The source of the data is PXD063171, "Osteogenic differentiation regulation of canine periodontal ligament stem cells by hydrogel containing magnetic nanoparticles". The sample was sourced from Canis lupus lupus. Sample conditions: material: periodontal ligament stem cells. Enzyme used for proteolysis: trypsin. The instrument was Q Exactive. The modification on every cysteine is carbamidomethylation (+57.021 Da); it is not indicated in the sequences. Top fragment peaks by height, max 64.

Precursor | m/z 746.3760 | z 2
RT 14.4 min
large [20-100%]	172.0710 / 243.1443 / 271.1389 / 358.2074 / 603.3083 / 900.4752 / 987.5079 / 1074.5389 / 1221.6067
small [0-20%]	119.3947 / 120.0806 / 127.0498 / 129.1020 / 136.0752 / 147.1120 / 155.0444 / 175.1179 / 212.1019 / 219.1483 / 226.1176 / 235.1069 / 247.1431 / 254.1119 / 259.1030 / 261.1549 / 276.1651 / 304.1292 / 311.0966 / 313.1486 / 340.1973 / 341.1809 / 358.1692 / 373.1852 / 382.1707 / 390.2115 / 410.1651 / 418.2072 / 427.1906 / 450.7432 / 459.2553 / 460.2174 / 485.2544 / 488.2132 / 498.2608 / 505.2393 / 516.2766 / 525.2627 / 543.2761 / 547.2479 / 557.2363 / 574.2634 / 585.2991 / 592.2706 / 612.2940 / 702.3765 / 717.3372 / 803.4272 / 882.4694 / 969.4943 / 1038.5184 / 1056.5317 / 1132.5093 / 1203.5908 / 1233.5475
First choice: GNVFSSPTVSGTPNK
Conf.: high
Modified residues: none; Chemical formula: C64H102N18O23; Calculated monoisotopic mass: 1490.7365 Da; Intensity explained: 86%; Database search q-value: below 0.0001; Measured neutral mass: 1490.737 Da; Residues whose order the peaks leave open: G1-N2
Assignments:
ion	m/z
immonium F	120.0806
y1-H2O	129.1020
y1	147.1120
b2-NH3	155.0444
b2	172.0710
int(PN)	212.1019
int(VF-CO)	219.1483
int(FS)	235.1069
a3	243.1443
int(VF)	247.1431
b3-NH3	254.1119
y2	261.1549
b3	271.1389
int(TPN)	313.1486
y3-H2O	340.1973
y3-NH3	341.1809
y3	358.2074
a4	390.2115
b4	418.2072
y9 2+	450.7432
y4	459.2553
y10-H2O 2+	485.2544
b5-NH3	488.2132
y5-H2O	498.2608
b5	505.2393
y5	516.2766
int(PTVSGT)	543.2761
b6-H2O	574.2634
y6-H2O	585.2991
b6	592.2706
y6	603.3083
y7	702.3765
y8	803.4272
y9-H2O	882.4694
y9	900.4752
y10-H2O	969.4943
y10	987.5079
y11-H2O	1056.5317
y11	1074.5389
y12-H2O	1203.5908
y12	1221.6067